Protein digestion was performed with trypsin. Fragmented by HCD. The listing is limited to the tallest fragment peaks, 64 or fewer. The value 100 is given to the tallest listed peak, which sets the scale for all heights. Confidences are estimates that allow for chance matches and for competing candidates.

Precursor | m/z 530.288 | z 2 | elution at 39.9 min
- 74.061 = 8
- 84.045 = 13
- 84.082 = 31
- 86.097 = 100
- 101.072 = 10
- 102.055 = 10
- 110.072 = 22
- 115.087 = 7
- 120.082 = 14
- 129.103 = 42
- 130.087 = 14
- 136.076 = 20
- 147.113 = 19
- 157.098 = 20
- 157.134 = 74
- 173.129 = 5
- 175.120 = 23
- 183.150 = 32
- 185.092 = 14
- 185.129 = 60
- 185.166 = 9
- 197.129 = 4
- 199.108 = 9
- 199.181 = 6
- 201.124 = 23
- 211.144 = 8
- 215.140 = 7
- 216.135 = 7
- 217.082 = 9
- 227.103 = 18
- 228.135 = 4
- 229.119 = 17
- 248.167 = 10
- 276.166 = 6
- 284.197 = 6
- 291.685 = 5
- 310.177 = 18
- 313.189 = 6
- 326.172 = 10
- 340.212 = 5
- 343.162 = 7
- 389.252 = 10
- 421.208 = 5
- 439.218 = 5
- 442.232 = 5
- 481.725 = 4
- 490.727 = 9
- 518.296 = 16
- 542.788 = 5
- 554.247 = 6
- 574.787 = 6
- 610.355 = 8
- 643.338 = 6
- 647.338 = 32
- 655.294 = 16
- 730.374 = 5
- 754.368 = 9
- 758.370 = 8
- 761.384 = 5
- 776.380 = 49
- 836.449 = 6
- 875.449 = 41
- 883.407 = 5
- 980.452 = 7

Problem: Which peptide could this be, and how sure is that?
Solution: ALVEEEITR
Confidence in the match: 0.99

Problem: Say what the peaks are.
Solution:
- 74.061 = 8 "Imm-T"
- 84.045 = 13 "Imm-E-H2O"
- 84.082 = 31 "n/a"
- 86.097 = 100 "Imm-L/I"
- 101.072 = 10 "n/a"
- 102.055 = 10 "Imm-E"
- 110.072 = 22 "n/a"
- 115.087 = 7 "n/a"
- 120.082 = 14 "n/a"
- 129.103 = 42 "n/a"
- 130.087 = 14 "n/a"
- 136.076 = 20 "n/a"
- 147.113 = 19 "n/a"
- 157.098 = 20 "n/a"
- 157.134 = 74 "a2"
- 173.129 = 5 "n/a"
- 175.120 = 23 "y1"
- 183.150 = 32 "n/a"
- 185.092 = 14 "n/a"
- 185.129 = 60 "b2"
- 185.166 = 9 "n/a"
- 197.129 = 4 "int. IT-H2O"
- 199.108 = 9 "n/a"
- 199.181 = 6 "n/a"
- 201.124 = 23 "int. VE-CO"
- 211.144 = 8 "n/a"
- 215.140 = 7 "int. IT"
- 216.135 = 7 "n/a"
- 217.082 = 9 "n/a"
- 227.103 = 18 "n/a"
- 228.135 = 4 "n/a"
- 229.119 = 17 "int. VE"
- 248.167 = 10 "n/a"
- 276.166 = 6 "y2"
- 284.197 = 6 "b3"
- 291.685 = 5 "n/a"
- 310.177 = 18 "n/a"
- 313.189 = 6 "n/a"
- 326.172 = 10 "n/a"
- 340.212 = 5 "n/a"
- 343.162 = 7 "n/a"
- 389.252 = 10 "y3"
- 421.208 = 5 "n/a"
- 439.218 = 5 "n/a"
- 442.232 = 5 "n/a"
- 481.725 = 4 "n/a"
- 490.727 = 9 "n/a"
- 518.296 = 16 "y4"
- 542.788 = 5 "n/a"
- 554.247 = 6 "n/a"
- 574.787 = 6 "n/a"
- 610.355 = 8 "n/a"
- 643.338 = 6 "n/a"
- 647.338 = 32 "y5"
- 655.294 = 16 "n/a"
- 730.374 = 5 "n/a"
- 754.368 = 9 "n/a"
- 758.370 = 8 "y6-H2O"
- 761.384 = 5 "n/a"
- 776.380 = 49 "y6"
- 836.449 = 6 "n/a"
- 875.449 = 41 "y7"
- 883.407 = 5 "n/a"
- 980.452 = 7 "n/a"
Probably co-isolated: SPSKPLPEVTDEYK (3+, m/z 530.61): y1 147.113, b2 185.092, y2 310.177, y3 439.218, y4 554.247, b6 610.355, y5 655.294, y6 754.368, b8 836.449, y7 883.407